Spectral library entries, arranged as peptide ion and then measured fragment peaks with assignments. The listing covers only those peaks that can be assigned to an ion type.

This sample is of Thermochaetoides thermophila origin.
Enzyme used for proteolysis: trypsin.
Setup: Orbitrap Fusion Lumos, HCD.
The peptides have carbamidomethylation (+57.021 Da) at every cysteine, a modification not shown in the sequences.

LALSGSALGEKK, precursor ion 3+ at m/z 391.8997
    183.1128: 7% (internal LS-H2O)
    185.1284: 60% (b2)
    187.0712: 4% (internal GE)
    201.1233: 18% (internal LS)
    214.0822: 9% (internal SGS-H2O)
    232.0927: 9% (internal SGS)
    240.1343: 18% (internal EK-H2O)
    257.1972: 6% (y2-H2O)
    258.1441: 4% (internal EK)
    272.1608: 5% (internal ALS)
    275.2080: 32% (y2)
    287.6815: 4% (y5²⁺)
    297.1555: 4% (internal GEK-H2O)
    300.1555: 5% (internal LGE)
    303.1300: 7% (internal SGSA)
    315.1665: 5% (internal GEK)
    329.1815: 4% (internal ALSG)
    366.7162: 7% (y7²⁺)
    371.1926: 6% (internal ALGE)
    395.2268: 8% (y8²⁺)
    404.2506: 5% (y3)
    429.7383: 7% (y9-H2O²⁺)
    438.7429: 21% (y9²⁺)
    461.2719: 50% (y4)
    486.2797: 4% (y10-H2O²⁺)
    495.2850: 6% (y10²⁺)
    574.3560: 34% (y5)
    645.3923: 20% (y6)
    732.4249: 16% (y7)
    771.4353: 7% (y8-H2O)
    789.4462: 49% (y8)
    858.4672: 9% (y9-H2O)
    876.4781: 100% (y9)
Estimated probability: 99%

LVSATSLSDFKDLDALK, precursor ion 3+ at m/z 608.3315
    185.1642: 100% (a2)
    213.1590: 29% (b2)
    260.1961: 24% (y2)
    331.2335: 16% (y3)
    559.3445: 15% (y5)
    632.8422: 15% (y11²⁺)
    674.3654: 8% (y6)
    676.3561: 18% (y12²⁺)
    726.8813: 29% (y13²⁺)
    762.3966: 16% (y14²⁺)
    796.9053: 10% (y15-H2O²⁺)
    805.9155: 81% (y15²⁺)
    855.4503: 9% (y16²⁺)
    949.5356: 10% (y8)
    1064.5585: 11% (y9)
    1151.5903: 42% (y10)
    1264.6854: 9% (y11)
    1351.6969: 14% (y12)
Estimated probability: 99%